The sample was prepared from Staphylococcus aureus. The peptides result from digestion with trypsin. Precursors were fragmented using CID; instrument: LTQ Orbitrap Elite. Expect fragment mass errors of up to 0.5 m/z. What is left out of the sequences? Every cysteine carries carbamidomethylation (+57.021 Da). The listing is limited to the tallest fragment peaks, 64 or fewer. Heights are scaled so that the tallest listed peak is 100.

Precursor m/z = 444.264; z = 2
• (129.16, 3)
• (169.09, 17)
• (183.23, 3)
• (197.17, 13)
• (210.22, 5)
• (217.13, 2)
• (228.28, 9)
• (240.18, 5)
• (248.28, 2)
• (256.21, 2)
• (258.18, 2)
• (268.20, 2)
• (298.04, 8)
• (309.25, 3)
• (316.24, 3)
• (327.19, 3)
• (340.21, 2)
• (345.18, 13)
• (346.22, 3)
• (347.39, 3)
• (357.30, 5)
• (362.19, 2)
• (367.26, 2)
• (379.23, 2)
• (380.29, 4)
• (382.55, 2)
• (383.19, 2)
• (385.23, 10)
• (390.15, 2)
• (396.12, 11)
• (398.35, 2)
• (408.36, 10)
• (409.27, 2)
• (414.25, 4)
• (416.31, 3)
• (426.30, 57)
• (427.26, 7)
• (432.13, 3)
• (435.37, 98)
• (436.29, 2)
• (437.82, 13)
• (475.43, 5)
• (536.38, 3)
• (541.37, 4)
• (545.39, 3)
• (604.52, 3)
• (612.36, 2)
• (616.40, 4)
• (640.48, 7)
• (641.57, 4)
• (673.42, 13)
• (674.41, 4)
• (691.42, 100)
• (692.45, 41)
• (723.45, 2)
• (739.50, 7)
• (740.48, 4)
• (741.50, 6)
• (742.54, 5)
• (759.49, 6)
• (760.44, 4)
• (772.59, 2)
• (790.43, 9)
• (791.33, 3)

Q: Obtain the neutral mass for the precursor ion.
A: 886.513 Da, i.e. (m/z − 1.00728) × 2.

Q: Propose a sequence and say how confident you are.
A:
1. KFAHRTK 0.95

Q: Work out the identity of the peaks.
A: prec-H2O++ = 435.37 | y5-H2O++ = 298.04 | b5+ = 640.48 | y6+ = 759.49 | y6+ isotope = 760.44 | y4+ = 541.37 | b5+ isotope = 641.57 | y1-H2O+ = 129.16 | b2-H2O+ = 258.18

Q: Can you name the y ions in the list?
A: y4 and y6.

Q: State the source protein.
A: Putative glycosyltransferase TagX (tagX, Q99VX6), residues 342 to 348.

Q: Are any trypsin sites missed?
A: 2 (after K1 and R5).